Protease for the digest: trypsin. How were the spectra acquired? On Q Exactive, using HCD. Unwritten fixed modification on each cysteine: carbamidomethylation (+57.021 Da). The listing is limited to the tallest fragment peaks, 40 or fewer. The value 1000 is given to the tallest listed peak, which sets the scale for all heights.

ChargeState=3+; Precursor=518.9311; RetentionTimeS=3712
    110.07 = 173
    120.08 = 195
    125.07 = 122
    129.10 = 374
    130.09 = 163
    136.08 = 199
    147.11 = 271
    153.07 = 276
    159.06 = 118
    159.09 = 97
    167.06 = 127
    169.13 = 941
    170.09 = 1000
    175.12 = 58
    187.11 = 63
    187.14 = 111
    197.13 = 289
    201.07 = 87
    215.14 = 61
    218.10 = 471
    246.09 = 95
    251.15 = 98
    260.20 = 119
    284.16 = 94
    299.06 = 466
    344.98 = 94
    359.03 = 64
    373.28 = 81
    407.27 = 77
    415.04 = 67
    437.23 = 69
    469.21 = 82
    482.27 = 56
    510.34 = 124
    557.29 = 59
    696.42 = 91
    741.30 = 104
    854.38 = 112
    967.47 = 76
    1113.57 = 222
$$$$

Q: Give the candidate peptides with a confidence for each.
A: NMPVSSNEWHLLK
Confidence: 0.99

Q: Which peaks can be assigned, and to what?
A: y_1 at 147.11, y_2 at 260.20, y_3 at 373.28, y_3++ at 187.14, y_4 at 510.34, y_5 at 696.42, y_9 at 1113.57, y_9++ at 557.29, y_11+++ at 437.23, b_2 at 246.09, y_1-H2O at 129.10, y_1-NH3 at 130.09, a_2 at 218.10, internal PVS at 284.16, imm. H at 110.07, imm. W at 159.09